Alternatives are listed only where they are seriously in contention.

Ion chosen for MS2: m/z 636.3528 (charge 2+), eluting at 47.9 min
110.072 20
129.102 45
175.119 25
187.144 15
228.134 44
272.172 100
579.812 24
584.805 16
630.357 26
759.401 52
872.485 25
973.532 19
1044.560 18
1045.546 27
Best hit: INATLETKQ(+0.98)PR (confidence 0.98)
PTMs: deamidation on Q9
Monoisotopic mass: 1270.6881 Da
Precursor mass error: +2.3 ppm
Bonds covered: 8 of 10
Order taken from the database: T7-Q9
Peaks accounted for: y1+ (175.119); y2+ (272.172); y5+ (630.357); y6+ (759.401); y7+ (872.485); y8+ (973.532); y10++ (579.812); b2+ (228.134)

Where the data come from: Species in the dataset: Homo sapiens and Mus musculus. Sample details: material: iPSC-derived cardiomyocytes; time: day 39 of differentiation; extract: mitochondria-enriched protein extract. Protease: trypsin. Instrument used: Q Exactive.